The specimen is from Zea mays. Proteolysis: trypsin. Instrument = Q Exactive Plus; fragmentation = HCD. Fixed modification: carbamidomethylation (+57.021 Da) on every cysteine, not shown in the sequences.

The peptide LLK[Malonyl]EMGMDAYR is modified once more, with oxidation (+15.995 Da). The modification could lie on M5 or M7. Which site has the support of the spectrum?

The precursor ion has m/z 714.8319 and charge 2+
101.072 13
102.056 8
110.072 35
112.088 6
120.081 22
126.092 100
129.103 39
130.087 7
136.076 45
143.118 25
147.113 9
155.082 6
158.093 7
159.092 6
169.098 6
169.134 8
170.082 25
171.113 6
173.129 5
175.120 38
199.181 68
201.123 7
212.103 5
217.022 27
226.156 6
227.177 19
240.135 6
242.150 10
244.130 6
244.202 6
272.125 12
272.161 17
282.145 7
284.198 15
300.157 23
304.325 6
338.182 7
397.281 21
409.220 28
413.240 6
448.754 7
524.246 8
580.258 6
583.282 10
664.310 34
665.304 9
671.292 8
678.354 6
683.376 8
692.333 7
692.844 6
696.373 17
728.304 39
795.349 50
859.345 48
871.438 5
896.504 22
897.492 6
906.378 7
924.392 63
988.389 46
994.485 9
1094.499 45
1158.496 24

It is on M7, making the peptide LLK[Malonyl]EMGM[Oxidation]DAYR. The site that agrees with y5 at 671.292 and y6 at 728.304 is M7 and not M5.

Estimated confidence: confident, 99%
Ions assigned:
102.056 → imm(E)
112.088 → imm(R-NH3)
136.076 → imm(Y)
158.093 → y1-NH3
175.120 → y1
199.181 → a2
227.177 → b2
338.182 → y2
409.220 → y3
524.246 → y4
664.310 → y6-CH4SO
665.304 → y6-CH4SO M+1
671.292 → y5
728.304 → y6
795.349 → y7-CH4SO
859.345 → y7
924.392 → y8-CH4SO
988.389 → y8